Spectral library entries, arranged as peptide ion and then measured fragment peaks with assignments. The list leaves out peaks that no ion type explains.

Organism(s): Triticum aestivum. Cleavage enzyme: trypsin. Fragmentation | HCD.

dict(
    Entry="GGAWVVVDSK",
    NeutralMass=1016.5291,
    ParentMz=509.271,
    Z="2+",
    moz=[129.102, 130.086, 147.113, 159.092, 186.088, 234.145, 344.171, 349.172, 372.167, 448.241, 547.310, 646.377, 815.427, 832.451],
    ab=[222, 106, 204, 999, 102, 437, 134, 272, 91, 232, 390, 418, 123, 131],
    ion=["y1-H2O", "y1-NH3", "y1", "imm W", "b3", "y2", "a4", "y3", "b4", "y4", "y5", "y6", "y7-NH3", "y7"]
)
Assignment confidence: 99%

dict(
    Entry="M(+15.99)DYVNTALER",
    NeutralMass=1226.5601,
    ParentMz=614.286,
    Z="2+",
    moz=[136.076, 175.120, 263.071, 426.135, 703.377, 802.443, 965.510, 1062.536, 1080.543],
    ab=[999, 125, 119, 74, 182, 140, 101, 113, 64],
    ion=["imm Y", "y1", "b2", "b3", "y6", "y7", "y8", "y9-H2O", "y9"]
)
Assignment confidence: 98%

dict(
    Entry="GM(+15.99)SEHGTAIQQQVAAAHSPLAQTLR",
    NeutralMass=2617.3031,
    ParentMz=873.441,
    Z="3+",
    moz=[110.072, 175.120, 195.089, 225.100, 257.125, 296.136, 494.203, 502.790, 511.792, 558.202, 578.762, 642.786, 787.300, 798.486, 836.396, 867.442, 885.517, 900.386, 1022.578, 1028.458, 1031.078, 1093.620, 1156.514, 1164.652, 1235.689, 1334.760, 1462.788],
    ab=[710, 275, 160, 114, 295, 106, 109, 140, 190, 108, 158, 165, 232, 999, 159, 130, 830, 315, 691, 254, 204, 461, 145, 406, 630, 181, 109],
    ion=["imm H", "y1", "internal HG", "internal HS", "internal QQ", "internal HGT", "b5-CH4SO", "y9-H2O++", "y9++", "b5", "b11++", "b12++", "b8", "y7", "b9-CH4SO", "precursor-H2O+++", "y8", "b9", "y9", "b10", "y20++", "y10", "b11", "y11", "y12", "y13", "y14"]
)
Assignment confidence: 99%